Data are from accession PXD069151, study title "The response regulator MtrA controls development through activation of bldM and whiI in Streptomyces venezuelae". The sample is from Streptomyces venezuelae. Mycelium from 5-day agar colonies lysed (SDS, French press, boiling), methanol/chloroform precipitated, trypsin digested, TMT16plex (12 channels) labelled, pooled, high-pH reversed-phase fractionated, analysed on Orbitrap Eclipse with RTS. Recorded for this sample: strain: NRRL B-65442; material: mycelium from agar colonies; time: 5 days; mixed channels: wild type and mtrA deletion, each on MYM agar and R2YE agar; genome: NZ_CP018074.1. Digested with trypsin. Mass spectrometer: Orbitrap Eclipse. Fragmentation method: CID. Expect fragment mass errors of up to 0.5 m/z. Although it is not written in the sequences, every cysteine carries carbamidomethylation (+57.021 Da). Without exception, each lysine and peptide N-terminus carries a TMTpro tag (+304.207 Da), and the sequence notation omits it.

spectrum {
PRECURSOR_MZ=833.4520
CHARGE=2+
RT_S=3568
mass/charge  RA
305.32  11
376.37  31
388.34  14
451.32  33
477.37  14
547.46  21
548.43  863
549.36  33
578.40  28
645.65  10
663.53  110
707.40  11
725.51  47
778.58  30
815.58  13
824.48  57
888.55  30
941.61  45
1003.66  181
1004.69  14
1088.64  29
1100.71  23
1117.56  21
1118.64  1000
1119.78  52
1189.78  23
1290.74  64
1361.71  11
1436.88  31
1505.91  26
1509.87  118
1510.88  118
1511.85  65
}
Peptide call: ATTFYDDPK
Chance of being right: 0.99
Modifications: only the fixed ones
Calculated monoisotopic mass: 1664.8907 Da
Error: -0.7 ppm
Share of listed intensity explained: 86%
Cleavages seen: 8 of 8
Source protein: Pyridoxal 5'-phosphate synthase subunit PdxS (pdxS, A0A5P2DKI2)
Position in protein: 265-273
Order taken from the database: none
Peak assignments: 376.37 = b1, 451.32 = y1, 477.37 = b2, 548.43 = y2, 549.36 = y2 isotope, 578.40 = b3, 663.53 = y3, 707.40 = b4-H2O, 725.51 = b4, 778.58 = y4, 824.48 = precursor-H2O(2+), 888.55 = b5, 941.61 = y5, 1003.66 = b6, 1004.69 = b6 isotope, 1088.64 = y6, 1100.71 = b7-H2O, 1118.64 = b7, 1119.78 = b7 isotope, 1189.78 = y7, 1290.74 = y8